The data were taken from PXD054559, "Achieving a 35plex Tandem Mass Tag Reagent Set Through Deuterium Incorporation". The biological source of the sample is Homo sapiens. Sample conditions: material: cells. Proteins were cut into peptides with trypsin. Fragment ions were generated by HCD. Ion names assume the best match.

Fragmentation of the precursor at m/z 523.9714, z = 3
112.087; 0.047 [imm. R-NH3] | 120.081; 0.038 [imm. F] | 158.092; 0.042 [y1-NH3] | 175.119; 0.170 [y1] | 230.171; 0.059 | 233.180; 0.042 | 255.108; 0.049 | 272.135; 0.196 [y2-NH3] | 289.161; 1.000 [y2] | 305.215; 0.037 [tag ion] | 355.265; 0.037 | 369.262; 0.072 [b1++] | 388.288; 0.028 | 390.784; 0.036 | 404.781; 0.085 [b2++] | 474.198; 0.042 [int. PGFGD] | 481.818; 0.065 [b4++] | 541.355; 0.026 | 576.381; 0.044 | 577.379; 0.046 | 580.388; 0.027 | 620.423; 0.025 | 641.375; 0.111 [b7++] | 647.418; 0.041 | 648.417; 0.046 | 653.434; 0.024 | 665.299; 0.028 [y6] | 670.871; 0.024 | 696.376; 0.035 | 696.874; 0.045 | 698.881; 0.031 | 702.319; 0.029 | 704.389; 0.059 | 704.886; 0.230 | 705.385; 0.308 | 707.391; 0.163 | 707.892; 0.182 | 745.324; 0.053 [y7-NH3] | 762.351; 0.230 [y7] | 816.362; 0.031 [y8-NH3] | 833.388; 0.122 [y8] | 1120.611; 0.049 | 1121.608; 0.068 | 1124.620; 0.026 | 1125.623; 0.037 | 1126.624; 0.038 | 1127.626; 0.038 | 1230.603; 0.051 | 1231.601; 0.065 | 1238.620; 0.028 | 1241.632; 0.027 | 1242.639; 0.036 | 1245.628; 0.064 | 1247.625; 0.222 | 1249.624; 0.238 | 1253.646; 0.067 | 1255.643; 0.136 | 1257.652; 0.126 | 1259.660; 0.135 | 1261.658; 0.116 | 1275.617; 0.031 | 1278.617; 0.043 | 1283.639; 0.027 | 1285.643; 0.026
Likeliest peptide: [TMTpro]-K[TMTpro]APGFGDNR
Conf.: secure, 99%
PTMs: a TMTpro tag on the N-terminus and a TMTpro tag on K1
Formula: C57[13C]14H114N16[15N]4O19
Calculated monoisotopic mass: 1568.8920 Da
Precursor error: +0.2 ppm
Cleavages seen: 6 of 8
From protein: 60 kDa heat shock protein, mitochondrial (HSPD1, P10809)
Position in protein: 301-309
Taxon: Homo sapiens